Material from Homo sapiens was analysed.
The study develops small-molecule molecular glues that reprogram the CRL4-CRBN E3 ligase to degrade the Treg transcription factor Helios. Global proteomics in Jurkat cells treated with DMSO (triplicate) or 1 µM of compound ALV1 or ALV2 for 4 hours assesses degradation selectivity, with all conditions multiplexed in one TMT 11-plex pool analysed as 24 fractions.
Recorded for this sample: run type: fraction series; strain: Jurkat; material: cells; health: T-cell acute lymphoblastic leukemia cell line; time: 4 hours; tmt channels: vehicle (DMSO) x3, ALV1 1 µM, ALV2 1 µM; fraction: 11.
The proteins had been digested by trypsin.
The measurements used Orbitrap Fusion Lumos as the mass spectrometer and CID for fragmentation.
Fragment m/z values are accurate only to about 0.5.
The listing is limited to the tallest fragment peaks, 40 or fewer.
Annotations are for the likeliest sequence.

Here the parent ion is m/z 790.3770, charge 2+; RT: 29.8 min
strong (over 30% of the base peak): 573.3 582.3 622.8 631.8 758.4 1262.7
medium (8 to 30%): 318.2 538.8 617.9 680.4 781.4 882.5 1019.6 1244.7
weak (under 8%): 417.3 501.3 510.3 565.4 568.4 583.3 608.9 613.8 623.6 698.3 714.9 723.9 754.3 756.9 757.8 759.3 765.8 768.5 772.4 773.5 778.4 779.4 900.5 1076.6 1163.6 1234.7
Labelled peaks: 622.8 b10-H2O++ | 631.8 b10++ | 1262.7 b10 | 573.3 b9-H2O++ | 582.3 b9++ | 318.2 y3 | 680.4 b4 | 538.8 b8++ | 1019.6 b7 | 1244.7 b10-H2O | 882.5 b6 | 1163.6 b9 | 510.3 b7++ | 723.9 b12++ | 900.5 y9 | 698.3 y7 | 1076.6 b8 | 417.3 y4 | 565.4 b3
Peptide: (+229.16)-TFSDTTHGSVPSD
Estimated probability: 0.99
Lower-ranked matches: -
PTMs: a TMT 6/10/11-plex tag on the N-terminus
Explained intensity: 75%
Cleavages seen: 8 of 12
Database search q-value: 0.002
Protein match: Leucine zipper protein 1 (LUZP1, Q86V48)
Position in protein: 510-522
Protein's organism: Homo sapiens
Measured neutral mass: 1578.739 Da
Order not fixed by the main ion series: T1-S3, P11-S12